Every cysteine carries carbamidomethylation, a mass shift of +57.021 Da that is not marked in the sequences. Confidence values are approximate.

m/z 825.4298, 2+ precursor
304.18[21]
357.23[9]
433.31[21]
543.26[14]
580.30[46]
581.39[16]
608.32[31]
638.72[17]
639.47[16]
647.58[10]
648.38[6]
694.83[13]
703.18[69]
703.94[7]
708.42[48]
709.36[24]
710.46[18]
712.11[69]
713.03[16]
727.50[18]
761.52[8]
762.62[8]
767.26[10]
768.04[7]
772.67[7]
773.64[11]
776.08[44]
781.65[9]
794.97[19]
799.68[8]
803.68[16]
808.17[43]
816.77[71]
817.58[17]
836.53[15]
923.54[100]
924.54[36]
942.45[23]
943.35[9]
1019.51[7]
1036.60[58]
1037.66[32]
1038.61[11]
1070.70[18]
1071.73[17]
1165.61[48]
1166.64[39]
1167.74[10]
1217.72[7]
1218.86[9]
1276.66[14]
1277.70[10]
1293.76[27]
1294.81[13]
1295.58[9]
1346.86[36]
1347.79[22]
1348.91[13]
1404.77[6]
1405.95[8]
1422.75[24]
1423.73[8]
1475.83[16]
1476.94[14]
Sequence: VKEQELSQKFEER - very strong, 99%
Modifications: none | Calculated mass: 1648.8420 Da | Intensity explained: 69% | Cleavages seen: 12 of 12 | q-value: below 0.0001 | Protein: Uncharacterized protein (NWMN_1631, A0A0H3KH29) | Position in protein: 59-71 | Protein's organism: Staphylococcus aureus | Residues the ladder does not order: none
Marked peaks:
304.18[21] y2
357.23[9] b3
433.31[21] y3
543.26[14] none
580.30[46] y4
581.39[16] y4 iso1
608.32[31] none
638.72[17] none
639.47[16] none
647.58[10] y10++
648.38[6] none
694.83[13] none
703.18[69] none
703.94[7] none
708.42[48] y5
709.36[24] y5 iso1
710.46[18] none
712.11[69] y11++
713.03[16] none
727.50[18] b6
761.52[8] none
762.62[8] none
767.26[10] none
768.04[7] none
772.67[7] none
773.64[11] none
776.08[44] y12++
781.65[9] none
794.97[19] none
799.68[8] none
803.68[16] none
808.17[43] none
816.77[71] precursor-H2O++
817.58[17] none
836.53[15] y6
923.54[100] y7
924.54[36] y7 iso1
942.45[23] b8
943.35[9] b8 iso1
1019.51[7] y8-NH3
1036.60[58] y8
1037.66[32] y8 iso1
1038.61[11] none
1070.70[18] b9
1071.73[17] none
1165.61[48] y9
1166.64[39] y9 iso1
1167.74[10] none
1217.72[7] b10
1218.86[9] none
1276.66[14] y10-NH3
1277.70[10] y10-NH3 iso1
1293.76[27] y10
1294.81[13] y10 iso1
1295.58[9] none
1346.86[36] b11
1347.79[22] b11 iso1
1348.91[13] none
1404.77[6] y11-H2O
1405.95[8] none
1422.75[24] y11
1423.73[8] y11 iso1
1475.83[16] b12
1476.94[14] b12 iso1

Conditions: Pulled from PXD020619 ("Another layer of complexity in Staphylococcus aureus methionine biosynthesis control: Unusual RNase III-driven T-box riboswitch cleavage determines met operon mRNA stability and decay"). The sample material stems from Staphylococcus aureus subsp. aureus str. Newman. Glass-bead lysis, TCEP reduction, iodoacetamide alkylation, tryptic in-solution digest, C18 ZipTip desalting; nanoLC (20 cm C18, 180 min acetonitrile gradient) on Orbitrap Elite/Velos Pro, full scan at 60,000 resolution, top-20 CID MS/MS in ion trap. Cleaved with trypsin. How were the ions fragmented? By CID. Fragment tolerance: 0.5 m/z.